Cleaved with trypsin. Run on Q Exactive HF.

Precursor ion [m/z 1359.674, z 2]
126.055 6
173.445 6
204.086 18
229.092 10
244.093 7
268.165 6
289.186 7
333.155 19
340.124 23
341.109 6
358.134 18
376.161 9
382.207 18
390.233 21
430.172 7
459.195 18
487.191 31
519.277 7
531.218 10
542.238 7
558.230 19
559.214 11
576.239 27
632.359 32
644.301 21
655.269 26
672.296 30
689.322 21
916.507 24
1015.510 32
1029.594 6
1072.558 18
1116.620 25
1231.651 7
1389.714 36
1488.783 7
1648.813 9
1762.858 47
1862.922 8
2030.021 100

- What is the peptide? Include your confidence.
  ENNFALPAVNC[Carbamidomethyl]VGTDSINAVLETAAK (confident)

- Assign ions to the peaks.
  289.186 y3 | 390.233 y4 | 519.277 y5 | 632.359 y6 | 916.507 y9 | 1029.594 y10 | 1116.620 y11 | 1231.651 y12 | 1389.714 y14 | 1488.783 y15 | 1648.813 y16 | 1762.858 y17 | 2030.021 y20 | 1015.510 y20(2+) | 244.093 b2 | 358.134 b3 | 576.239 b5 | 689.322 b6 | 340.124 b3-18 | 341.109 b3-17 | 487.191 b4-18 | 558.230 b5-18 | 559.214 b5-17 | 672.296 b6-17 | 229.092 int. NN | 268.165 int. PAV | 333.155 int. NFA | 376.161 int. NNF | 382.207 int. PAVN | 542.238 int. PAVNC[Carbamidomethyl]

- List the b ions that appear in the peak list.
  b2, b3, b5 and b6.

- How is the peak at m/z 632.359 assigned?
  m/z 632.359 is identified as y6, representing the last 6 residues (LETAAK), charge 1+.

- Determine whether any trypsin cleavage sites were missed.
  No missed cleavages.

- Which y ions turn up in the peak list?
  y3, y4, y5, y6, y9, y10, y11, y12, y14, y15, y16, y17 and y20.